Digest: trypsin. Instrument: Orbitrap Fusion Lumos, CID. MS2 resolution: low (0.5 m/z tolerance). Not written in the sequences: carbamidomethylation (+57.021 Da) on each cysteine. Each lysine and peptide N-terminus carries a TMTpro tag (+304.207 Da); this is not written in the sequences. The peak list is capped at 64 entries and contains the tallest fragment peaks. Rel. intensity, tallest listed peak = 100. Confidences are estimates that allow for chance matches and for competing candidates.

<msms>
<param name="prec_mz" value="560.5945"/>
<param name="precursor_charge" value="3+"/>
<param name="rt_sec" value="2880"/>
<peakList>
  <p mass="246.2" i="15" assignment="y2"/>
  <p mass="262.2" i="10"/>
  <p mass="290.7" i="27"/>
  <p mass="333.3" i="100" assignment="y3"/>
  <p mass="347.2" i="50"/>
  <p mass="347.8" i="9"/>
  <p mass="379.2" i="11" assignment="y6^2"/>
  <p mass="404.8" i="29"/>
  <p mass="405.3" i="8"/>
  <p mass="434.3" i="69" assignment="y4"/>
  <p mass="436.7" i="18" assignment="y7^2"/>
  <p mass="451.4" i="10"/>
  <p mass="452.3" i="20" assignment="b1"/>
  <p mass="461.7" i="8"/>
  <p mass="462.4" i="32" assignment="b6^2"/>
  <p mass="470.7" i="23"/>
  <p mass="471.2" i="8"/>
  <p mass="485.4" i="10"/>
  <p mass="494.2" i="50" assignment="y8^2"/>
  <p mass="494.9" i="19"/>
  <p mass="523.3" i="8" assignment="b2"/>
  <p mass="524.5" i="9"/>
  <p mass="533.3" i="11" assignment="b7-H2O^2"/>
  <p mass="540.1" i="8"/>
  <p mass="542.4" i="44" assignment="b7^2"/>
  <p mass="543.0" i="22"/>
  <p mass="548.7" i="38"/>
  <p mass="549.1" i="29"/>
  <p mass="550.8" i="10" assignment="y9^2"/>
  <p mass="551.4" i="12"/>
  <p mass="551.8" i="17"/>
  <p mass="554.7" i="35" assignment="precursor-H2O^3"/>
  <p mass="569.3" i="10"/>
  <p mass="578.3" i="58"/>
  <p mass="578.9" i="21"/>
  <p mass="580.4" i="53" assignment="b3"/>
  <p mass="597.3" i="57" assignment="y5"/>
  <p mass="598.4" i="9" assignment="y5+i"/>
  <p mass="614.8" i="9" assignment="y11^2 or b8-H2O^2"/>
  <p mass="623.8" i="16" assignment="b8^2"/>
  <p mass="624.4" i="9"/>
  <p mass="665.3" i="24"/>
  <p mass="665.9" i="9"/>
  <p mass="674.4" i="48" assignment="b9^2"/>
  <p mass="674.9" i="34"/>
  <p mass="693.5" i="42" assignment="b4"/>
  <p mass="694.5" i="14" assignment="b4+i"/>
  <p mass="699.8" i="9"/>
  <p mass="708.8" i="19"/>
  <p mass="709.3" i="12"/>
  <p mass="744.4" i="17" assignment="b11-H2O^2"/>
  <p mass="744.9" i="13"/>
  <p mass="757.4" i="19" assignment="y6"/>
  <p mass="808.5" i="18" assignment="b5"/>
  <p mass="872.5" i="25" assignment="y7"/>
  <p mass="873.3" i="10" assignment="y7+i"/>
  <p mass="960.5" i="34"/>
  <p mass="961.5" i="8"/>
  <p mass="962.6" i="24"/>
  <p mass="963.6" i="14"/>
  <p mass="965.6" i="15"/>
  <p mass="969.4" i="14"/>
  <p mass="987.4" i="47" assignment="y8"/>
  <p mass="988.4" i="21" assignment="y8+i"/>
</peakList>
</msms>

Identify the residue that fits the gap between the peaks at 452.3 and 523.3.
A gap of 71.0 fits alanine (A), residue mass 71.0.

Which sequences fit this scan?
1. M[Oxidation]AGIDDCYTSAR - almost certain, 99%

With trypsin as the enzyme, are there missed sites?
Missed cleavages: none.

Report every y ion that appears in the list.
y2, y3, y4, y5, y6, y7, y8 and y9.